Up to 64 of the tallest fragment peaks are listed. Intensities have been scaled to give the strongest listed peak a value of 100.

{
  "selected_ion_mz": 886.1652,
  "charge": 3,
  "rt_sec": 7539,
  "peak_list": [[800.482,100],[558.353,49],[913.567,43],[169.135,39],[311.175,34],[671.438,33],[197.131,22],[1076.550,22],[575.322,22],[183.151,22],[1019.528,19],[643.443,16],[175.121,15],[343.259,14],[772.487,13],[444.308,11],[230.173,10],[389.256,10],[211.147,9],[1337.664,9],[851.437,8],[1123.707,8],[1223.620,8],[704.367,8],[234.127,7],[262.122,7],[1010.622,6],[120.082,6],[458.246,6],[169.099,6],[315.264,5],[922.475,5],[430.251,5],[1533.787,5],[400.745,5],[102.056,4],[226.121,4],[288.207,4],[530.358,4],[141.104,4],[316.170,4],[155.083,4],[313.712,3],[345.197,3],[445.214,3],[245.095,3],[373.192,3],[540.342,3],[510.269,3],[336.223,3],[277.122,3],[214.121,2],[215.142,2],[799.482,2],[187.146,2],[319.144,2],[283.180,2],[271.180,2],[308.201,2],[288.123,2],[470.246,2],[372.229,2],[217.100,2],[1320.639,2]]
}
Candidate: [TMT6plex]-LTNIEIPIPVNFGPAFEGETIR
Confidence: 0.99
Calculated monoisotopic mass: 2655.4475 Da
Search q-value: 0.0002
Organism: Desulfitobacterium hafniense
Precursor neutral mass: 2655.474 Da
Peak identities:
imm. E 102.06
imm. F 120.08
internal-PA-CO 141.10
internal-GP 155.08
internal-PA 169.10
internal-PV-CO 169.14
y1 175.12
internal-IP-CO 183.15
internal-TI-CO 187.15
internal-PV 197.13
internal-IP 211.15
internal-VN 214.12
internal-TI 215.14
internal-GPA 226.12
intact tag 230.17
internal-NF-CO 234.13
internal-NF 262.12
y2-NH3 271.18
internal-FE 277.12
internal-GET 288.12
y2 288.21
internal-PIP 308.20
internal-PVN 311.18
a1 315.26
internal-PAF 316.17
internal-NFG 319.14
b1 343.26
y3-NH3 372.23
internal-FGPA 373.19
y3 389.26
b2 444.31
internal-PAFE 445.21
internal-PVNF 458.25
y9++ 510.27
a3 530.36
b3-H2O 540.34
b3 558.35
y5 575.32
a4 643.44
b4 671.44
y6 704.37
a5 772.49
b5 800.48
y7 851.44
b6 913.57
y8 922.48
b7 1010.62
y9 1019.53
y10 1076.55
b8 1123.71
y11 1223.62
y12-NH3 1320.64
y12 1337.66
y14 1533.79

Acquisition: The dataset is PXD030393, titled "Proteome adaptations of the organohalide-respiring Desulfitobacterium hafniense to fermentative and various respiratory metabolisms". Species: Desulfitobacterium hafniense DCB-2. Sample conditions: strain: DCB-2; material: cells; extract: OFF-Gel peptide fraction; fraction: 01. The digest was prepared with trypsin. Recorded with HCD fragmentation (instrument: Orbitrap Fusion Lumos).